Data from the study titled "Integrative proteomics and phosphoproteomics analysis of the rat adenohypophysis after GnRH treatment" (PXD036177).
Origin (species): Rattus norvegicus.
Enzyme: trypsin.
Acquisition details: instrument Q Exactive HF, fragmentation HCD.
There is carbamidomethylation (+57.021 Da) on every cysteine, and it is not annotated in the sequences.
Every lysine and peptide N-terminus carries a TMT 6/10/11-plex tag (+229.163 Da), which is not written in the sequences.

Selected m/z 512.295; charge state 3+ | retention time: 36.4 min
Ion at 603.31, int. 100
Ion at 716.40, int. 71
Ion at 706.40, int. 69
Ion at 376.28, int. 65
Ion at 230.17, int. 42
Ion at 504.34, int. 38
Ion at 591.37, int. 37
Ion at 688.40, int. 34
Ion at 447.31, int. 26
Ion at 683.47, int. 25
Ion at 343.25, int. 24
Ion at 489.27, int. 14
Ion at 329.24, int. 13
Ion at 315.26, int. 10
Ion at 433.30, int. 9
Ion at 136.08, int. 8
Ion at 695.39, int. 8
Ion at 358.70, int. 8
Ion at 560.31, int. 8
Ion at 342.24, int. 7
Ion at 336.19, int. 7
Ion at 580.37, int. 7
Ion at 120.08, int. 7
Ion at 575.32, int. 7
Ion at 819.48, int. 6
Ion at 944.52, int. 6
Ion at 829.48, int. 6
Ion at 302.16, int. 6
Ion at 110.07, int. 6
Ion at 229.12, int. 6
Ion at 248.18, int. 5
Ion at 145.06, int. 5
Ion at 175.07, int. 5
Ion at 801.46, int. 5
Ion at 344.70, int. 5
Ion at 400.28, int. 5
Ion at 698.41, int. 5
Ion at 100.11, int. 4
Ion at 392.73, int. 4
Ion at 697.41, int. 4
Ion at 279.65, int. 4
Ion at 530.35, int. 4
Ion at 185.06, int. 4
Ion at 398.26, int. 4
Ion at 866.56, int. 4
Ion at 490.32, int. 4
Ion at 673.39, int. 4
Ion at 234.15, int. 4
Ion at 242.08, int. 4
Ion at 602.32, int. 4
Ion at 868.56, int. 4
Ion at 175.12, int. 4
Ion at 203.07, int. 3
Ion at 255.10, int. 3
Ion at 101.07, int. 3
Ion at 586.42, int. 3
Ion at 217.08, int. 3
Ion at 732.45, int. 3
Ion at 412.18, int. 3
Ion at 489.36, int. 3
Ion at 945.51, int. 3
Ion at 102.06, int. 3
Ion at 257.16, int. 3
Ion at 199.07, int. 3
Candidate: VCNLIDSGAK [99%]
Modified residues: only the fixed ones
Calculated mass: 1533.8591 Da
Matched intensity: 64%
Species: Rattus norvegicus
Precursor neutral mass: 1533.863 Da
Residues the ladder does not order: none
Labelled peaks:
| m/z | ion |
|---|---|
| 603.31 | b3 |
| 716.40 | b4 |
| 706.40 | y5 |
| 376.28 | y1 |
| 230.17 | tag ion |
| 504.34 | y3 |
| 591.37 | y4 |
| 447.31 | y2 |
| 489.27 | b2 |
| 329.24 | b1 |
| 575.32 | a3 |
| 819.48 | y6 |
| 829.48 | b5 |
| 229.12 | internal ID |
| 145.06 | internal SG |
| 175.07 | internal DS-CO |
| 801.46 | y6-H2O |
| 185.06 | internal DS-H2O |
| 203.07 | internal DS |